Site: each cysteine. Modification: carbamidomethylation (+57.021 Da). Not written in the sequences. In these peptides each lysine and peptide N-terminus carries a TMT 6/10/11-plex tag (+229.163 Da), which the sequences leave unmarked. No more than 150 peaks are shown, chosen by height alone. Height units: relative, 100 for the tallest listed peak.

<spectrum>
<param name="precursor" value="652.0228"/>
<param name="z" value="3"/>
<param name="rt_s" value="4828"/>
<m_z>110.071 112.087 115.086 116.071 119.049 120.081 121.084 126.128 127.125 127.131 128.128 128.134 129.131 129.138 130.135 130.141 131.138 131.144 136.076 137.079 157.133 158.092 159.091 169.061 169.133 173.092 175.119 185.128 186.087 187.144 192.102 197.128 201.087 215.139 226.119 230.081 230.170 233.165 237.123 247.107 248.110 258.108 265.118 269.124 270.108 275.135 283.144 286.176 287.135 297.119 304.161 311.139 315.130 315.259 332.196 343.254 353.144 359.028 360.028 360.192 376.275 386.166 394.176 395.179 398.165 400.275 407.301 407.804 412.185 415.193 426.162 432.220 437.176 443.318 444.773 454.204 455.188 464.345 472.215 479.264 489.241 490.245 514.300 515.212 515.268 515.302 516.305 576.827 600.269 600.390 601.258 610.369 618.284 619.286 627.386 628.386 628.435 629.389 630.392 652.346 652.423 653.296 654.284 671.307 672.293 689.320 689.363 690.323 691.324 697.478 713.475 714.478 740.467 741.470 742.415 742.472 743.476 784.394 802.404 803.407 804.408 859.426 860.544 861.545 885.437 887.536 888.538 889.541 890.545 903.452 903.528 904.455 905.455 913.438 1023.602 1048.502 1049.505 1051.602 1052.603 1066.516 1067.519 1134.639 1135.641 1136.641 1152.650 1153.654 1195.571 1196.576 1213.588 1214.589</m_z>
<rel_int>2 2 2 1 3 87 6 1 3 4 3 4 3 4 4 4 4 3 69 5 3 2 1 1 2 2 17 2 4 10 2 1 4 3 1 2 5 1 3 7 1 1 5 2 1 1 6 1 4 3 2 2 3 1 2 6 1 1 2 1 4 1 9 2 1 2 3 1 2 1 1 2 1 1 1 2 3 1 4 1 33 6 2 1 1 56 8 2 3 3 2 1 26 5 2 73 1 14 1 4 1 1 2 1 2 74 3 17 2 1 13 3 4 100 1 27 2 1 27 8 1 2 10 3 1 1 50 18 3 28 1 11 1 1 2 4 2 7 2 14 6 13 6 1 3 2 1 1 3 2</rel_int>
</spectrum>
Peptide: LGDLLFYTIAEGQER (prob. 0.99)
Mods: only the fixed ones
Backbone bonds with an ion: 14 of 14
Source protein: Glutaminase liver isoform, mitochondrial (Gls2, Q571F8)
Position in protein: 72-86
Order not fixed by the main ion series: none
Fragment annotation: 112.09 -> imm. R-17; 120.08 -> imm. F; 121.08 -> imm. F 13C; 126.13 -> reporter ion; 127.13 -> reporter ion; 127.13 -> reporter ion; 128.13 -> reporter ion; 128.13 -> reporter ion; 129.13 -> reporter ion; 129.14 -> reporter ion; 130.14 -> reporter ion; 130.14 -> reporter ion; 131.14 -> reporter ion; 131.14 -> reporter ion; 136.08 -> imm. Y; 137.08 -> imm. Y 13C; 157.13 -> internal IA-28; 158.09 -> y1-17; 173.09 -> internal AE-28; 175.12 -> y1; 185.13 -> internal IA; 186.09 -> internal GQ; 187.14 -> internal TI-28; 197.13 -> internal TI-18; 201.09 -> internal AE; 215.14 -> internal TI; 230.17 -> whole tag; 237.12 -> internal YT-28; 247.11 -> internal YT-18; 248.11 -> internal YT-18 13C; 258.11 -> internal QE; 265.12 -> internal YT; 283.14 -> internal FY-28; 286.18 -> internal TIA; 287.14 -> y2-17; 297.12 -> internal EGQ-18; 304.16 -> y2; 311.14 -> internal FY; 315.13 -> internal EGQ; 315.26 -> a1; 343.25 -> b1; 386.17 -> internal AEGQ; 394.18 -> internal FYT-18; 395.18 -> internal FYT-18 13C; 400.28 -> b2; 412.19 -> internal FYT; 415.19 -> y3-17; 432.22 -> y3; 472.22 -> y4-17; 489.24 -> y4; 490.25 -> y4 13C; 515.30 -> b3; 516.31 -> b3 13C; 600.27 -> y5-18; 600.39 -> a4; 601.26 -> y5-17; 618.28 -> y5; 619.29 -> y5 13C; 628.39 -> b4; 629.39 -> b4 13C; 630.39 -> b4 13C2; 671.31 -> y6-18; 672.29 -> y6-17; 689.32 -> y6; 690.32 -> y6 13C; 691.32 -> y6 13C2; 713.48 -> a5; 714.48 -> a5 13C; 741.47 -> b5; 742.47 -> b5 13C; 743.48 -> b5 13C2; 784.39 -> y7-18; 802.40 -> y7; 803.41 -> y7 13C; 804.41 -> y7 13C2; 860.54 -> a6; 861.55 -> a6 13C; 885.44 -> y8-18; 888.54 -> b6; 889.54 -> b6 13C; 890.55 -> b6 13C2; 903.45 -> y8; 904.46 -> y8 13C; 905.46 -> y8 13C2; 1023.60 -> a7; 1048.50 -> y9-18; 1049.51 -> y9-18 13C; 1051.60 -> b7; 1052.60 -> b7 13C; 1066.52 -> y9; 1067.52 -> y9 13C; 1134.64 -> b8-18; 1135.64 -> b8-18 13C; 1136.64 -> b8-18 13C2; 1152.65 -> b8; 1153.65 -> b8 13C; 1195.57 -> y10-18; 1196.58 -> y10-18 13C; 1213.59 -> y10; 1214.59 -> y10 13C

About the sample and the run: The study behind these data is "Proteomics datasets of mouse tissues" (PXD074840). Sample source (organism): Mus musculus. Sample conditions: strain: C57BL/6N; sex: male and female mixed in TMT set. Digestion was done with trypsin. Setup: Orbitrap Exploris 240, HCD.